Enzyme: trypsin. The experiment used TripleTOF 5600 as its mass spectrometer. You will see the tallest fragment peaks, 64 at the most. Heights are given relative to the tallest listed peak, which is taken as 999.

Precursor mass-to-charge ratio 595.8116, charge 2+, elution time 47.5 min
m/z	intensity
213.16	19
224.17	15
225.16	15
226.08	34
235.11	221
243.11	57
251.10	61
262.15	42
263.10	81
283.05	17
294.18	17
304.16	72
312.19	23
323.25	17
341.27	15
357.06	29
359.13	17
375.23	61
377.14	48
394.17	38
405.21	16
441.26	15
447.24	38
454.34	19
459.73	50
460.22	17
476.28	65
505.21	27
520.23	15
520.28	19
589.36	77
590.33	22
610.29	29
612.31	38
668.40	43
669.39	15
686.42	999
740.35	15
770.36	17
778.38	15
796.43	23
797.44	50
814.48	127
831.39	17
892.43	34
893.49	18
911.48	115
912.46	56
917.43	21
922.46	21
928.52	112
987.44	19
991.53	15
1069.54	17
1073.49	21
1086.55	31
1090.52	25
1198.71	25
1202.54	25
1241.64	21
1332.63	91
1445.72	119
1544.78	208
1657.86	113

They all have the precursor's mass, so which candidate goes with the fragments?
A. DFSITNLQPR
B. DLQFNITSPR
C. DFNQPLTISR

C fits best. How many b and y ions match? 2 for A, 0 for B and 10 for C.

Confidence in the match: 99%
Peak labels: y2 (262.15), y3 (375.23), y4 (476.28), y5 (589.36), y6 (686.42), y7 (814.48), y8 (928.52), b2 (263.10), b3 (377.14), b4 (505.21), y6-H2O (668.40), y6-NH3 (669.39), y7-NH3 (797.44), b3-H2O (359.13), b8-H2O (911.48), b8-NH3 (912.46), a2 (235.11), internal-NQ (243.11), internal-PLT-H2O (294.18), internal-PLT (312.19)